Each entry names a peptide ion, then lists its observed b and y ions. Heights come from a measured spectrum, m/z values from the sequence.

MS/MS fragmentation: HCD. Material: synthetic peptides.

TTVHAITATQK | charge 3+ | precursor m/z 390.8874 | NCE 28
<pre>
147.113 [45] = y(1)
203.103 [19] = b(2)
255.637 [4] = b(5)^2
275.171 [9] = y(2)
376.219 [34] = y(3)
435.246 [100] = y(8)^2
439.230 [18] = b(4)
447.256 [34] = y(4)
484.780 [25] = y(9)^2
510.267 [27] = b(5)
535.304 [28] = y(10)^2
548.304 [69] = y(5)
623.351 [9] = b(6)
661.388 [34] = y(6)
732.425 [64] = y(7)
869.484 [15] = y(8)
</pre>

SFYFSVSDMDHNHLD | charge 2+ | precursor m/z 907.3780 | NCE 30
<pre>
235.108 [69] = b(2)
384.188 [6] = y(3)
398.171 [100] = b(3)
498.231 [6] = y(4)
545.239 [12] = b(4)
591.746 [4] = y(10)^2
632.271 [5] = b(5)
635.262 [40] = y(11)^2
708.796 [31] = y(12)^2
750.317 [16] = y(6)
784.317 [14] = b(13)^2
790.328 [34] = y(13)^2
881.357 [20] = y(7)
996.384 [25] = y(8)
1083.416 [96] = y(9)
1182.484 [36] = y(10)
1269.516 [83] = y(11)
1416.585 [37] = y(12)
1579.648 [15] = y(13)
</pre>

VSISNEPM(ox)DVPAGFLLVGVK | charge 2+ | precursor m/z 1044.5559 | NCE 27
<pre>
147.113 [6] = y(1)
187.108 [3] = b(2)
303.203 [21] = y(3)
387.224 [4] = b(4)
402.271 [9] = y(4)
501.267 [4] = b(5)
515.355 [8] = y(5)
628.439 [4] = y(6)
630.309 [30] = b(6)
729.905 [42] = y(14)^2
832.529 [6] = y(8)
951.506 [6] = y(18)^2
989.424 [6] = b(9)
1000.619 [100] = y(10)
1088.493 [14] = b(10)
1099.687 [9] = y(11)
1214.714 [7] = y(12)
1458.802 [73] = y(14)
1587.845 [5] = y(15)
</pre>

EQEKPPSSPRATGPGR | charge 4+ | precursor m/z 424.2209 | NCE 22
<pre>
175.119 [4] = y(1)
258.108 [5] = b(2)
300.167 [12] = y(9)^3
361.528 [5] = y(11)^3
393.879 [81] = y(12)^3
406.230 [54] = y(8)^2
436.577 [100] = y(13)^3
449.746 [56] = y(9)^2
479.592 [68] = y(14)^3
493.262 [63] = y(10)^2
522.278 [8] = y(15)^3
541.789 [54] = y(11)^2
590.315 [58] = y(12)^2
</pre>

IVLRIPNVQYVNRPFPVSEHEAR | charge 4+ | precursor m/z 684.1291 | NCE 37
<pre>
175.119 [45] = y(1)
213.160 [30] = b(2)
246.156 [57] = y(2)
256.632 [17] = y(4)^2
375.199 [21] = y(3)
403.766 [11] = b(7)^2
453.300 [5] = b(8)^2
462.730 [12] = y(8)^2
482.345 [32] = b(4)
512.258 [43] = y(4)
513.267 [15] = y(13)^3
595.429 [23] = b(5)
641.300 [9] = y(5)
719.863 [14] = y(12)^2
728.332 [68] = y(6)
769.397 [45] = y(13)^2
806.525 [90] = b(7)
827.401 [19] = y(7)
841.119 [60] = y(21)^3
850.929 [100] = y(14)^2
874.142 [38] = y(22)^3
905.593 [37] = b(8)
914.958 [54] = y(15)^2
924.453 [28] = y(8)
964.492 [11] = y(16)^2
1021.514 [8] = y(17)^2
1033.652 [14] = b(9)
1070.040 [10] = y(18)^2
1071.522 [10] = y(9)
1168.575 [26] = y(10)
</pre>

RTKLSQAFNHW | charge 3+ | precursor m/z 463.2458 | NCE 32
<pre>
193.629 [4] = b(3)^2
205.097 [63] = y(1)
250.171 [34] = b(4)^2
258.156 [21] = b(2)
293.687 [24] = b(5)^2
302.137 [6] = y(4)^2
342.156 [100] = y(2)
357.716 [9] = b(6)^2
386.251 [87] = b(3)
393.235 [11] = b(7)^2
456.199 [39] = y(3)
466.769 [10] = b(8)^2
499.335 [53] = b(4)
523.791 [65] = b(9)^2
565.791 [2] = y(9)^2
586.367 [23] = b(5)
592.320 [51] = b(10)^2
603.267 [50] = y(4)
616.315 [2] = y(10)^2
674.305 [92] = y(5)
714.426 [16] = b(6)
785.463 [8] = b(7)
802.363 [8] = y(6)
889.395 [16] = y(7)
932.531 [11] = b(8)
1046.574 [40] = b(9)
</pre>

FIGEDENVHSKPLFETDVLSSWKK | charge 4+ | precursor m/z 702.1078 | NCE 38
<pre>
147.113 [60] = y(1)
261.160 [77] = b(2)
275.208 [78] = y(2)
318.179 [12] = y(5)^2
318.181 [12] = b(3)
461.287 [36] = y(3)
548.319 [40] = y(4)
635.351 [100] = y(5)
670.348 [14] = y(11)^2
677.325 [16] = b(12)^2
748.435 [90] = y(6)
775.417 [30] = y(13)^2
839.464 [36] = y(14)^2
847.504 [56] = y(7)
951.510 [27] = y(16)^2
962.531 [44] = y(8)
1063.578 [67] = y(9)
1192.621 [53] = y(10)
1339.689 [34] = y(11)
1549.826 [34] = y(13)
</pre>

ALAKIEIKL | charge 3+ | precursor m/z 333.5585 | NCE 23
<pre>
132.102 [9] = y(1)
185.128 [16] = b(2)
260.197 [17] = y(2)
372.255 [21] = y(6)^2
373.281 [12] = y(3)
407.773 [100] = y(7)^2
464.315 [39] = y(8)^2
502.324 [14] = y(4)
615.408 [43] = y(5)
743.503 [8] = y(6)
814.540 [6] = y(7)
</pre>

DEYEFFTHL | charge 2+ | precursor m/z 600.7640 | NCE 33
<pre>
132.102 [12] = y(1)
245.077 [100] = b(2)
259.142 [1] = y(4)^2
269.161 [80] = y(2)
332.676 [1] = y(5)^2
370.208 [41] = y(3)
397.198 [1] = y(6)^2
408.140 [14] = b(3)
517.277 [28] = y(4)
537.183 [4] = b(4)
664.345 [52] = y(5)
793.388 [28] = y(6)
956.451 [31] = y(7)
</pre>

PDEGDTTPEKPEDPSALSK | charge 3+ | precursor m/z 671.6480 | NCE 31
<pre>
147.113 [18] = y(1)
213.087 [65] = b(2)
234.145 [44] = y(2)
342.130 [42] = b(3)
347.229 [13] = y(3)
399.151 [6] = b(4)
418.266 [6] = y(4)
472.240 [60] = y(9)^2
514.178 [38] = b(5)
536.288 [19] = y(10)^2
602.351 [100] = y(6)
615.226 [8] = b(6)
649.335 [56] = y(12)^2
699.859 [14] = y(13)^2
706.297 [27] = b(13)^2
716.273 [27] = b(7)
717.378 [12] = y(7)
750.383 [15] = y(14)^2
807.896 [13] = y(15)^2
833.858 [12] = b(16)^2
836.407 [40] = y(16)^2
846.420 [10] = y(8)
900.929 [45] = y(17)^2
942.369 [13] = b(9)
943.473 [96] = y(9)
958.442 [65] = y(18)^2
1070.464 [14] = b(10)
1297.663 [17] = y(12)
</pre>

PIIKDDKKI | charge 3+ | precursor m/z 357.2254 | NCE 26
<pre>
132.102 [65] = y(1)
211.144 [58] = b(2)
252.163 [65] = y(4)^2
260.197 [28] = y(2)
284.179 [16] = b(5)^2
324.228 [9] = b(3)
373.724 [59] = y(6)^2
388.292 [23] = y(3)
405.740 [8] = b(7)^2
430.266 [100] = y(7)^2
486.808 [65] = y(8)^2
503.319 [15] = y(4)
567.350 [21] = b(5)
618.346 [46] = y(5)
682.377 [18] = b(6)
746.441 [81] = y(6)
859.525 [24] = y(7)
</pre>

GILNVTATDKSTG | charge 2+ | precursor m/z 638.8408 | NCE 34
<pre>
171.113 [66] = b(2)
177.087 [16] = y(2)
264.119 [3] = y(3)
284.197 [35] = b(3)
392.214 [38] = y(4)
398.240 [19] = b(4)
497.308 [21] = b(5)
507.241 [26] = y(5)
608.289 [40] = y(6)
679.326 [42] = y(7)
780.373 [100] = y(8)
879.442 [26] = y(9)
993.485 [32] = y(10)
1100.595 [4] = b(11)
1106.569 [10] = y(11)
</pre>

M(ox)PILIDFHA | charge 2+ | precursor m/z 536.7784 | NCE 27
<pre>
227.114 [36] = y(2)
245.095 [44] = b(2)
358.180 [71] = b(3)
374.182 [73] = y(3)
414.734 [3] = y(7)^2
463.261 [34] = y(8)^2
471.264 [25] = b(4)
489.209 [67] = y(4)
492.255 [36] = b(8)^2
602.293 [85] = y(5)
699.375 [37] = b(6)
715.377 [100] = y(6)
828.461 [60] = y(7)
846.443 [27] = b(7)
925.514 [37] = y(8)
</pre>

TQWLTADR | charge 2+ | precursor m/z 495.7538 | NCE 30
<pre>
175.119 [11] = y(1)
230.114 [48] = b(2)
288.161 [1] = y(5)^2
290.146 [2] = y(2)
361.183 [6] = y(3)
381.201 [1] = y(6)^2
416.193 [7] = b(3)
462.231 [29] = y(4)
529.277 [1] = b(4)
575.315 [34] = y(5)
630.325 [1] = b(5)
761.394 [100] = y(6)
889.453 [1] = y(7)
</pre>